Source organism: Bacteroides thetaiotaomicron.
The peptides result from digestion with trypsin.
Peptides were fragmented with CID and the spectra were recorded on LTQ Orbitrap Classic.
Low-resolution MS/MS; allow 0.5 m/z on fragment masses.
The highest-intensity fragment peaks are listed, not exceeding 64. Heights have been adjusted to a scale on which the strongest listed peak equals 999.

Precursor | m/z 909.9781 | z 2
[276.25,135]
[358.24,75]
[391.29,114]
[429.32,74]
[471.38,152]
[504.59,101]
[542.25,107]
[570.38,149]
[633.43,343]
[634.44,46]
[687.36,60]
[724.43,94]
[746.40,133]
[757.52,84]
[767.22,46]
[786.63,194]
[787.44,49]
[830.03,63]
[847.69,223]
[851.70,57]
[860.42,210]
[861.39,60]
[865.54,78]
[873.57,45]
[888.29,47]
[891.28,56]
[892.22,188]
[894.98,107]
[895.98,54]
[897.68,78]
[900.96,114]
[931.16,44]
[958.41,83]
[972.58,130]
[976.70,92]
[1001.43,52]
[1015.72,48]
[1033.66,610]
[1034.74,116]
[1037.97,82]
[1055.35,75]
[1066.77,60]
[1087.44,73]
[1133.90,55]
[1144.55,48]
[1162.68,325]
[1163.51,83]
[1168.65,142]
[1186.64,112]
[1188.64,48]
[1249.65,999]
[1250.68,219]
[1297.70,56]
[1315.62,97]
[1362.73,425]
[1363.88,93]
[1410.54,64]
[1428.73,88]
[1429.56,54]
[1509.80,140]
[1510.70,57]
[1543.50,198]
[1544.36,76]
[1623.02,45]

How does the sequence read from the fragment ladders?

A neutral mass of 1817.942 Da follows from the precursor at m/z 909.9781 with charge 2+.

Beginning at water plus a proton (19.018), read the y ions from the C-terminus:
y2 276.25: +257.23 = possibly A + W, or E + K/Q, or R + T (order not shown)
y3 391.29: +115.04 = D
y4 504.59: +113.30 = L/I
y5 633.43: +128.84 = E
y6 746.40: +112.97 = L/I
y7 847.69: +101.29 = T
y8 976.70: +129.01 = E
y9 1033.66: +56.96 = G
y10 1162.68: +129.02 = E
y11 1249.65: +86.97 = S
y12 1362.73: +113.08 = L/I
y13 1509.80: +147.07 = F
y14 1623.02: +113.22 = L/I
Step from the final y ion to the whole peptide (MH+): 195.93 = possibly P + V (order not shown)

b series, read from the N-terminus, starting from a proton (1.007):
b? 570.38: +569.37 = a stretch that the mass alone does not identify
b? 786.63: +216.25 = possibly C + L/I, or D + T, or E + S (order not shown)
b? 972.58: +185.95 = possibly W, or A + D, or E + G, or S + V (order not shown)
b? 1186.64: +214.06 = possibly D + V, or L/I + T (order not shown)
b? 1315.62: +128.98 = E
b? 1428.73: +113.11 = L/I
From the final b ion to the full peptide (MH+, water subtracted): 372.21 = maybe W + W

The steps fix [195.93]LFLSEGETLELD[257.23], where a mass stands for residues that they leave open. Leu and Ile weigh the same, so both are written L.

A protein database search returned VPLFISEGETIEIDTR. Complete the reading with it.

195.93: VP, 196.121 by calculation
257.23: TR, 257.149 by calculation
Peptide mass: 1817.941 Da (calculated).

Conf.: 0.99
What each peak is: 276.25 (y2), 391.29 (y3), 504.59 (y4), 633.43 (y5), 746.40 (y6), 847.69 (y7), 976.70 (y8), 1033.66 (y9), 1162.68 (y10), 1249.65 (y11), 1362.73 (y12), 1509.80 (y13), 1623.02 (y14), 860.42 (y15++), 570.38 (b5), 786.63 (b7), 972.58 (b9), 1186.64 (b11), 1315.62 (b12), 1428.73 (b13), 958.41 (y8-H2O), 1015.72 (y9-H2O), 1144.55 (y10-H2O), 851.70 (y15-H2O++), 1168.65 (b11-H2O), 1297.70 (b12-H2O), 429.32 (a4), 542.25 (a5), 900.96 (p-H2O++), 634.44 (y5 13C), 787.44 (b7 13C), 1034.74 (y9 13C), 1163.51 (y10 13C), 1250.68 (y11 13C), 1363.88 (y12 13C), 1429.56 (b13 13C), 1510.70 (y13 13C)